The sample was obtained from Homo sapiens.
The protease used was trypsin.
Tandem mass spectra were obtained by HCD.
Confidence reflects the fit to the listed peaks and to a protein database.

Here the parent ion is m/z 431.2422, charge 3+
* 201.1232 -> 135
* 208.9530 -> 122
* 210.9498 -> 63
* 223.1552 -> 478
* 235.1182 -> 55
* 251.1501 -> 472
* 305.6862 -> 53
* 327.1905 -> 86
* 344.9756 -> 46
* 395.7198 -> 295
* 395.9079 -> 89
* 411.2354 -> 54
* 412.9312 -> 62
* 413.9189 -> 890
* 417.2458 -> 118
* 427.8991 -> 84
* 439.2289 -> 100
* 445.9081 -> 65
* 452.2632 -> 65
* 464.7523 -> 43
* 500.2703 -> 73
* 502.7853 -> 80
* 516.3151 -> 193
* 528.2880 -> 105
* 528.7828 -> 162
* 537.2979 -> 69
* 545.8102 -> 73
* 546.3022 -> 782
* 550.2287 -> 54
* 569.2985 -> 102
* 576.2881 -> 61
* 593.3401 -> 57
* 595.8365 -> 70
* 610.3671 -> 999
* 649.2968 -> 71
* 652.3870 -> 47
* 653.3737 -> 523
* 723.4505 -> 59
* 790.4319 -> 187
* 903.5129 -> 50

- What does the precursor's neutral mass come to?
  Applying (m/z − 1.00728) × 3 yields 1290.705 Da.

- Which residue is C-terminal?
  Arginine [R].

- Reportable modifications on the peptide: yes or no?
  Yes, the peptide has deamidation on Q10.

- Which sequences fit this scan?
  TVSTLHHVLQ[Deamidated]R
Posterior probability: 0.99
Alternatives: none found

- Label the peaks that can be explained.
  546.3022 y9++
653.3737 y5
395.7198 y6++
516.3151 y4
790.4319 y6
201.1232 b2
417.2458 y3
439.2289 internal STLH
327.1905 y5++
502.7853 y8++
595.8365 y10++
537.2979 y9-H2O++
452.2632 y7++
903.5129 y7

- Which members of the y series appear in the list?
  y3, y4, y5, y6, y7, y8, y9 and y10.

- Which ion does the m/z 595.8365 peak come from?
  The ion y10++ accounts for m/z 595.8365: the last 10 residues (VSTLHHVLQR), charge 2+.